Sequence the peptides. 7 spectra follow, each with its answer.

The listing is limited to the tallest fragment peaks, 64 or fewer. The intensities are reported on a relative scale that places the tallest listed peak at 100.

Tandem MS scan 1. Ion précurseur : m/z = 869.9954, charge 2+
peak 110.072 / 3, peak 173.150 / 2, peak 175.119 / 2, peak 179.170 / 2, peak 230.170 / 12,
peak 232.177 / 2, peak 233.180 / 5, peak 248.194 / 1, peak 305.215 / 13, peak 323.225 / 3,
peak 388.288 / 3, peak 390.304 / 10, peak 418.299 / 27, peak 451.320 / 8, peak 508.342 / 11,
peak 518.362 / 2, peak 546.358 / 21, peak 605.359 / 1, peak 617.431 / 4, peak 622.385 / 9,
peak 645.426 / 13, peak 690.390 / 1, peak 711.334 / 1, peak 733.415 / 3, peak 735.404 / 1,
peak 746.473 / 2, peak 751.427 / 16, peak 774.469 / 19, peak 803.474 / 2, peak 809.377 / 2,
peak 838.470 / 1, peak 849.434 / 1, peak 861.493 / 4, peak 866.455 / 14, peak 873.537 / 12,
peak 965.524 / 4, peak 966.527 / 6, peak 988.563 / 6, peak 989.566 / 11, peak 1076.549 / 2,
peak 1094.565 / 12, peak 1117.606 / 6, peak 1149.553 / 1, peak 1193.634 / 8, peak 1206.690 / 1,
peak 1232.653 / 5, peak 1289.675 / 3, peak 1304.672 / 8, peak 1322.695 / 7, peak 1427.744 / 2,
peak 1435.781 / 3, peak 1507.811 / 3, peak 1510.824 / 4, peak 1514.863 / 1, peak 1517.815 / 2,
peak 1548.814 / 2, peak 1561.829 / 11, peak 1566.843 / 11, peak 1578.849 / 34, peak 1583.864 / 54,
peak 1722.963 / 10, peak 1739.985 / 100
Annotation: 418.30 b1, 546.36 b2, 774.47 b4, 751.43 y4, 866.46 y5, 645.43 b3, 305.22 cleaved tag, 873.54 b5, 1094.57 y7, 508.34 y2, 390.30 a1, 622.39 y3, 1193.63 y8, 451.32 y1, 1304.67 y9-NH3, 988.56 b6, 1117.61 b7, 965.52 y6, 617.43 a3, 733.42 y4-H2O, 746.47 a4, 518.36 a2, 1076.55 y7-H2O, 605.36 y3-NH3, 849.43 y5-NH3
Best hit: (tmtpro)-LQVEVDENGK(tmtpro) [99%]
PTMs: a TMTpro tag on the N-terminus and a TMTpro tag on K10
Source protein: Iron-sulfur cluster assembly enzyme ISCU (ISCU, A0A9F2R1R6)

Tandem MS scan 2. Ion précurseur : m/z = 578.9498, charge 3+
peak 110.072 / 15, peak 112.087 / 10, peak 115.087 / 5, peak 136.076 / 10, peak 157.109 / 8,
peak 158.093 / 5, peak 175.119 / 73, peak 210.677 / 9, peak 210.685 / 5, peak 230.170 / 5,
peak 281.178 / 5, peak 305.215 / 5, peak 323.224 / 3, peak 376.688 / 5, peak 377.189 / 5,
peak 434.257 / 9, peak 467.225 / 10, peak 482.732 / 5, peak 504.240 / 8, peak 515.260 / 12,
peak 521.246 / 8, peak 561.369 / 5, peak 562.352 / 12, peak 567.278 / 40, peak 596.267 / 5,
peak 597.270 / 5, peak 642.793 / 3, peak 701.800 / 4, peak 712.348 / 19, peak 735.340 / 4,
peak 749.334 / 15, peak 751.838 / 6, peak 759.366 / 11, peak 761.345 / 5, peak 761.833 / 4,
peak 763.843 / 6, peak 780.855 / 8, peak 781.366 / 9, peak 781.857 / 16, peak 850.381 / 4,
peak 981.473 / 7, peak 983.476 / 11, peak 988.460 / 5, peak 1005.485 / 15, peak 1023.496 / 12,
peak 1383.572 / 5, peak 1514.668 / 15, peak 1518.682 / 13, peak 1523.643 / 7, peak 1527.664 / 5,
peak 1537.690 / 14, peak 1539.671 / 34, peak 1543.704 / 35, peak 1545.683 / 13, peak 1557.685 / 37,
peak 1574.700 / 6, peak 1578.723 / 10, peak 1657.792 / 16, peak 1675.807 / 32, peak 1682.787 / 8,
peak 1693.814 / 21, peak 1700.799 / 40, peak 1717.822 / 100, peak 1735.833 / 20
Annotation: 175.12 y1, 1543.70 b9-NH3, 712.35 b3, 1005.49 y7-H2O, 1023.50 y7, 983.48 b5, 136.08 immonium Y, 112.09 immonium R-NH3, 467.23 y3, 434.26 b1, 157.11 y1-H2O, 596.27 y4, 305.22 cleaved tag, 158.09 y1-NH3, 376.69 y5^2, 735.34 y5-NH3
Best hit: (tmtpro)-EYDRDREYER [99%]
PTMs: a TMTpro tag on the N-terminus
Source protein: Regulator of nonsense transcripts 3B (UPF3B, A0A9F3QUC7)

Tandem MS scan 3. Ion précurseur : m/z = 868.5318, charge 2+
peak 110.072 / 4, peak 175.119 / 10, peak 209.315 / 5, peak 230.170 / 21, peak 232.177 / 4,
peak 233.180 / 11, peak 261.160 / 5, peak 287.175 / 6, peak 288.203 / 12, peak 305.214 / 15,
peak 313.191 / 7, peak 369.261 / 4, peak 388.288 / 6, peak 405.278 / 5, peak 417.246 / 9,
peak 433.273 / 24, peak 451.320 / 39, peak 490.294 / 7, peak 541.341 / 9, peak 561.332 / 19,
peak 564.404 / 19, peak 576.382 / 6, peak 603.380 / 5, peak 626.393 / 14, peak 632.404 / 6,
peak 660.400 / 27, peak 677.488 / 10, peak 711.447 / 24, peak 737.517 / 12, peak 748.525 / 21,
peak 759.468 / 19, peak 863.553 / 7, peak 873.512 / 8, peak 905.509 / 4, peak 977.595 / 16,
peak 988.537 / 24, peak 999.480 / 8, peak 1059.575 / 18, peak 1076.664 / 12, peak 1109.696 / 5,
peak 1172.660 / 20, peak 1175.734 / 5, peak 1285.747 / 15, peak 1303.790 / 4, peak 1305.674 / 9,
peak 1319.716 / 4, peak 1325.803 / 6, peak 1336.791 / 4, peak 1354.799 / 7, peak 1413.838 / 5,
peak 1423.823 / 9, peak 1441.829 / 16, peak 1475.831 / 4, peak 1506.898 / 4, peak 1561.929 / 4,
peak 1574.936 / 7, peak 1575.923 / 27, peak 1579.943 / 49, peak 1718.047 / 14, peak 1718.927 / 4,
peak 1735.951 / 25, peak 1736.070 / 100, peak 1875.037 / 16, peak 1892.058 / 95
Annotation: 451.32 y1, 660.40 b3, 433.27 b1, 988.54 b6, 748.53 y4, 1172.66 b8, 561.33 b2, 564.40 y2, 759.47 b4, 1059.58 b7, 977.60 y6, 305.21 cleaved tag, 1285.75 b9, 1076.66 y7, 677.49 y3, 873.51 b5, 863.55 y5, 632.40 a3, 405.28 a1, 1175.73 y8, 1303.79 y9
Best hit: (tmtpro)-QQVVNDALLK(tmtpro) [99%]
PTMs: a TMTpro tag on the N-terminus and a TMTpro tag on K10
Source protein: ATP synthase peripheral stalk subunit OSCP, mitochondrial (ATP5PO, A0A9F2MVE1)

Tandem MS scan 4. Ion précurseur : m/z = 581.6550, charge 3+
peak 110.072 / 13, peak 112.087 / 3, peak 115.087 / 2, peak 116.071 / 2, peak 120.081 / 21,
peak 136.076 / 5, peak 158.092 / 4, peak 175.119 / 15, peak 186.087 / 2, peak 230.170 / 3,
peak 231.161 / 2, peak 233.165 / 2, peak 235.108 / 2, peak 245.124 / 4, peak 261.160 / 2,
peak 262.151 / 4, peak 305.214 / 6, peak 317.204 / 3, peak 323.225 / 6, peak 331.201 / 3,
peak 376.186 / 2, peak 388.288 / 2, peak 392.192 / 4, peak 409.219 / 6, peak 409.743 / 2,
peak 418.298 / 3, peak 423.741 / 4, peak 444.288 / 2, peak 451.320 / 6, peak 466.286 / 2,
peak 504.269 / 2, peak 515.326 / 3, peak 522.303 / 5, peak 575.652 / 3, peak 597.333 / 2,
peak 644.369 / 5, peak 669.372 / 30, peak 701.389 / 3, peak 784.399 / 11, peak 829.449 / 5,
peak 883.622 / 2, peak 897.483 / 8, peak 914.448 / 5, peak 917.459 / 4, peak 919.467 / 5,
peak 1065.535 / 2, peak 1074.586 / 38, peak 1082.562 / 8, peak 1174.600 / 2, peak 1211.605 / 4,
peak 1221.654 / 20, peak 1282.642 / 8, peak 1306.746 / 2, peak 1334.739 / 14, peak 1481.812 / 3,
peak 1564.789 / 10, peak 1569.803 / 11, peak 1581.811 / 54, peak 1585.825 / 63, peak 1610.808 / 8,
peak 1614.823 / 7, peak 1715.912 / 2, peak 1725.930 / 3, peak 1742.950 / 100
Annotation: 1742.95 precursor, 1074.59 b7, 669.37 y5, 120.08 immonium F, 1221.65 b8, 175.12 y1, 1334.74 b9, 784.40 y6, 1082.56 y9, 897.48 y7, 1282.64 y11, 305.21 cleaved tag, 409.22 y3, 522.30 y4, 829.45 b5-NH3, 644.37 b3-NH3, 245.12 y2-NH3, 392.19 y3-NH3, 158.09 y1-NH3, 423.74 b5^2, 262.15 y2, 1211.61 y10, 1481.81 b10, 515.33 b2-NH3, 331.20 b3^2, 701.39 b4-NH3, 112.09 immonium R-NH3, 575.65 precursor-H2O^3, 235.11 int. FS, 1306.75 a9, 186.09 int. GQ, 261.16 int. FL, 1065.54 y9-NH3, 231.16 b1^2, 376.19 int. LDF, 504.27 y8-H2O^2, 233.17 int. FL-CO
Best hit: (tmtpro)-RAEGQLDFLFSR [99%]
PTMs: a TMTpro tag on the N-terminus
Source protein: EMILIN-1 (EMILIN1, A0A9F5IV56)

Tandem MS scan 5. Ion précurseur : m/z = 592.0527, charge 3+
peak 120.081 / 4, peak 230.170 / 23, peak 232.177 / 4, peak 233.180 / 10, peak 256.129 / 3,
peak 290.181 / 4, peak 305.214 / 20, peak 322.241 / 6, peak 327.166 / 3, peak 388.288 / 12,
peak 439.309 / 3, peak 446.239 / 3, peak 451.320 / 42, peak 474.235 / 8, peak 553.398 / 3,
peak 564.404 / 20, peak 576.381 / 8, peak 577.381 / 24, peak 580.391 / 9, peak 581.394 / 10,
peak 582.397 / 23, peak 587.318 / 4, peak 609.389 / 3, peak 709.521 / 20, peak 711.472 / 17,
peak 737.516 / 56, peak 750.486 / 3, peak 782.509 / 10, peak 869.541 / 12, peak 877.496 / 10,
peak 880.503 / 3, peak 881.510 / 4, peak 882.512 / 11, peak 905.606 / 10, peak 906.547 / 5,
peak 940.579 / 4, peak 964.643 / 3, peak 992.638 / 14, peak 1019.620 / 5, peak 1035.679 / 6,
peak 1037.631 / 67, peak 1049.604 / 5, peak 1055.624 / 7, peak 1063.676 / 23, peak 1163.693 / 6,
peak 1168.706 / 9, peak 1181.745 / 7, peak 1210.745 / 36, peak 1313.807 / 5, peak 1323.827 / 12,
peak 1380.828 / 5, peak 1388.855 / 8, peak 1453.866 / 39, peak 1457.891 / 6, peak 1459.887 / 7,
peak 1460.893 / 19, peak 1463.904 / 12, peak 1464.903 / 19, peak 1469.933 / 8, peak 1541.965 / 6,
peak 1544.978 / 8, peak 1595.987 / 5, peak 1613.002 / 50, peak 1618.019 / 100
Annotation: 1037.63 y7, 737.52 b1, 451.32 y1, 1210.75 b6, 1063.68 b5, 564.40 y2, 305.21 cleaved tag, 709.52 a1, 711.47 y3, 992.64 b4, 869.54 y5, 1323.83 b7, 782.51 y4, 905.61 b3, 474.24 int. PASAF, 1035.68 a5, 1019.62 y7-H2O, 940.58 y6, 587.32 int. PASAFI, 120.08 immonium F, 964.64 a4, 327.17 int. PASA, 256.13 int. PAS
Best hit: (tmtpro)-K(tmtpro)PASAFIK(tmtpro) [99%]
PTMs: a TMTpro tag on the N-terminus, a TMTpro tag on K1 and a TMTpro tag on K8
Source protein: Myosin-binding protein C, cardiac-type-like (LOC103067958, A0A9F2R9T7)

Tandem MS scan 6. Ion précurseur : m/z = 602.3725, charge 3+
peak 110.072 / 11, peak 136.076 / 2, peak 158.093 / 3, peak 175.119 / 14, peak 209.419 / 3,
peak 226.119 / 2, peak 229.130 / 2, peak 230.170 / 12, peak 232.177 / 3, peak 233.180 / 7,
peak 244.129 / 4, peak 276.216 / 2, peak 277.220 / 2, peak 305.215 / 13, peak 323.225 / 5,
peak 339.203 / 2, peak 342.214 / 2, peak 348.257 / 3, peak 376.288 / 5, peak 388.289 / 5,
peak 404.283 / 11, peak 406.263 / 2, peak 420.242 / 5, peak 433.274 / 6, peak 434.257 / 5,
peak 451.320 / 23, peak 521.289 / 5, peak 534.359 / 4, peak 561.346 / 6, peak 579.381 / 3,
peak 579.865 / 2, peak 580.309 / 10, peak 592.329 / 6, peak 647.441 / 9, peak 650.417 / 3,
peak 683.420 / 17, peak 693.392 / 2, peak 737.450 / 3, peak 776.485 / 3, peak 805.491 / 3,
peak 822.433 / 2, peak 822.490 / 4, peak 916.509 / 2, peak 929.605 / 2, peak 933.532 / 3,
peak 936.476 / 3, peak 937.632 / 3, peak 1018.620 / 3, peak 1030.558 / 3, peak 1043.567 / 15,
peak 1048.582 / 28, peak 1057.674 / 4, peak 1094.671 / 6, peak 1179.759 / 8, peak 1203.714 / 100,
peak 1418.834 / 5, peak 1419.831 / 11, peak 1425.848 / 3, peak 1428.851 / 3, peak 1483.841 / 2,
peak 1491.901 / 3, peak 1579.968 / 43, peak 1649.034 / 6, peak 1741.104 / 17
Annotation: 451.32 y1, 305.22 cleaved tag, 647.44 y3-CH4SO, 1094.67 b4, 434.26 b1, 534.36 y2-CH4SO, 776.49 y4-CH4SO, 937.63 a3, 406.26 a1
Best hit: (tmtpro)-EK(tmtpro)VEIM(ox)K(tmtpro) [90%]
PTMs: a TMTpro tag on the N-terminus, a TMTpro tag on K2, oxidation on M6 and a TMTpro tag on K7
Source protein: Acylphosphatase (LOC103054974, A0A9F2QZ69)

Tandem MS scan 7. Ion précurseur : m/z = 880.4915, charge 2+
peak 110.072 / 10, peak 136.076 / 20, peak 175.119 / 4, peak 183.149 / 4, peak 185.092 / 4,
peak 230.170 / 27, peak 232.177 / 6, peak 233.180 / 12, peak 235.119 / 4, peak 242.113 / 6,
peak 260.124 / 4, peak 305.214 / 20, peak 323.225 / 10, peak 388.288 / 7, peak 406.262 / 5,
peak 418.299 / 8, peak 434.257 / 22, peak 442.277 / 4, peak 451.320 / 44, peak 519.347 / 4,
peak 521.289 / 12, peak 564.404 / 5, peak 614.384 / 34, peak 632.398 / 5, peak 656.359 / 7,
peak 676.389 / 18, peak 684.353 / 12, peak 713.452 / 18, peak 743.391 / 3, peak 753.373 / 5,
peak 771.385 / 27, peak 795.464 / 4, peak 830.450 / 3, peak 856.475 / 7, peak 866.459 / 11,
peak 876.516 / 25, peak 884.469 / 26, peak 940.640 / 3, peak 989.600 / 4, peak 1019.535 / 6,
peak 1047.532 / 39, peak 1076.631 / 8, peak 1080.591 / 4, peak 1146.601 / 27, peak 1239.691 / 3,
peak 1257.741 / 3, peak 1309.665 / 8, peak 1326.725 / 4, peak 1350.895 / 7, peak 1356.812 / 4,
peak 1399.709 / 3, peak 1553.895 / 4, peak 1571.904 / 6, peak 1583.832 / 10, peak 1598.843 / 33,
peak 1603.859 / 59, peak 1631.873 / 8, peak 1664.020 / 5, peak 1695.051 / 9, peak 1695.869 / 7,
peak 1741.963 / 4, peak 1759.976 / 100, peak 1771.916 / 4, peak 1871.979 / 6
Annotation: 1759.98 precursor, 451.32 y1, 1047.53 b6, 614.38 y2, 1146.60 b7, 771.39 b4, 884.47 b5, 876.52 y4, 434.26 b1, 305.21 cleaved tag, 136.08 immonium Y, 713.45 y3, 684.35 b3, 521.29 b2, 866.46 b5-H2O, 1309.67 b8, 1076.63 y6, 856.48 a5, 656.36 a3, 1019.54 a6, 753.37 b4-H2O, 406.26 a1, 1326.73 y8, 989.60 y5, 743.39 a4, 1239.69 y7
Best hit: (tmtpro)-ESYSIYVYK(tmtpro) [99%]
PTMs: a TMTpro tag on the N-terminus and a TMTpro tag on K9

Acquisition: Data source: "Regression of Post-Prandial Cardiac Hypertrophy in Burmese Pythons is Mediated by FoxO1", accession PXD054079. The origin of the sample is Python bivittatus. Digestion protease: trypsin. Instrument for these spectra: Q Exactive HF-X. Fragment m/z values are singly charged equivalents where a charge could be assigned, and as recorded otherwise.